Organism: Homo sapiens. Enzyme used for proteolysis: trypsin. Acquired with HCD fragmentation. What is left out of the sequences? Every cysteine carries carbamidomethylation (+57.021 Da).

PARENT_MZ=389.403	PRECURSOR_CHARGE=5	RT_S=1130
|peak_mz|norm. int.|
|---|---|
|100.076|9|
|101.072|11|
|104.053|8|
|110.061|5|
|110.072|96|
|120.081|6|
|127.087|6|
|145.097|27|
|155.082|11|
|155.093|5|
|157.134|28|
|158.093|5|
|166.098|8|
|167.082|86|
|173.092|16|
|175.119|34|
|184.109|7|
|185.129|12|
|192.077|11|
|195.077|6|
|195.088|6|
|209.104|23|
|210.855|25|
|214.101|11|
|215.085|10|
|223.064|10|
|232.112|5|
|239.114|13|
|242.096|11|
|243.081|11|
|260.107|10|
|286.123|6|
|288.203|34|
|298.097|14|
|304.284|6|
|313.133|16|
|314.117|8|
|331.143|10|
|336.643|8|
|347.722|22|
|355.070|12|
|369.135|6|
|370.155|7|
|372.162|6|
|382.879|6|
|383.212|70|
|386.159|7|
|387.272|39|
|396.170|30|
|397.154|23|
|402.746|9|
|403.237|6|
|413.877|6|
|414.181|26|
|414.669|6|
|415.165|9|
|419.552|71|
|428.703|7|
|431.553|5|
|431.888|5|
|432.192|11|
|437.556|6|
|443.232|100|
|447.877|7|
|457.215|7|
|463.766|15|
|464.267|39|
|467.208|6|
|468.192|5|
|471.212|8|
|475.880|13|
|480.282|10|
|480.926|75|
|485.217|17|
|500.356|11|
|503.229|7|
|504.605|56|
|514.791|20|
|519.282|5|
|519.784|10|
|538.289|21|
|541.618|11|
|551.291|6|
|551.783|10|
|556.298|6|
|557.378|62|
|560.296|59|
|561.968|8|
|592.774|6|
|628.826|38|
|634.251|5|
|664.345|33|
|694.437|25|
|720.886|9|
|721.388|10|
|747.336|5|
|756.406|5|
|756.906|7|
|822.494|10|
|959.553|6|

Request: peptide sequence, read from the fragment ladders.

Given a precursor m/z of 389.403 and a charge of 5+, the neutral mass equals 1941.979 Da.

The y ladder begins at 19.018 (water plus a proton) and is read from the C-terminus:
y1 175.119: +156.101 = R
y2 288.203: +113.084 = L/I
y3 387.272: +99.069 = V
y4 500.356: +113.084 = L/I
y5 557.378: +57.022 = G
y6 694.437: +137.059 = H
y7 822.494: +128.057 = Q
y8 959.553: +137.059 = H
Whole peptide (MH+) minus the last y ion: 983.43 = a stretch of undetermined residues

b ladder as read from the N-terminus, with a proton (1.007) as the base:
b2 260.107: +259.100 = perhaps C(+57.02) + V, or M + Q (order unknown)
b3 331.143: +71.036 = A
b4 432.192: +101.049 = T
b5 503.229: +71.037 = A

From b 503.229, y 959.553 and the neutral mass: 481.21 = a stretch of undetermined residues

So far the sequence reads [259.100 Da]ATA[481.21 Da]HQHGLVLR, with masses in place of the unread parts. L is written for L/I.

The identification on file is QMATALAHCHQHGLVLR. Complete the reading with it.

The gap of 259.100 is QM, calculated 259.099.
The gap of 481.21 is LAHC[+57.0215], calculated 481.211.
Total: 1941.978 Da calculated, 1941.979 Da from the precursor.

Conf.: confident, 99%
Interpreted peaks: 101.072 is a(1), 104.053 is imm(M), 110.072 is imm(H), 145.097 is internal-AT-CO, 155.082 is internal-AT-H2O, 157.134 is internal-AL-CO, 158.093 is y(1)-NH3, 173.092 is internal-AT, 175.119 is y(1), 185.129 is internal-AL, 195.088 is internal-HG, 209.104 is internal-AH, 232.112 is a(2), 242.096 is b(2)-H2O, 243.081 is b(2)-NH3, 260.107 is b(2), 288.203 is y(2), 298.097 is internal-HC, 313.133 is b(3)-H2O, 314.117 is b(3)-NH3, 331.143 is b(3), 347.722 is y(6)++, 369.135 is internal-AHC, 387.272 is y(3), 403.237 is y(7)-NH3++, 414.181 is b(4)-H2O, 415.165 is b(4)-NH3, 419.552 is y(10)+++, 432.192 is b(4), 443.232 is y(11)+++, 480.282 is y(8)++, 480.926 is y(12)+++, 485.217 is b(5)-H2O, 500.356 is y(4), 503.229 is b(5), 504.605 is y(13)+++, 538.289 is y(14)+++, 551.783 is y(9)-NH3++, 557.378 is y(5), 560.296 is y(9)++, 561.968 is y(15)+++, 628.826 is y(10)++, 664.345 is y(11)++, 694.437 is y(6), 720.886 is y(12)++, 721.388 is y(12)++ M+1, 756.406 is y(13)++, 756.906 is y(13)++ M+1, 822.494 is y(7), 959.553 is y(8)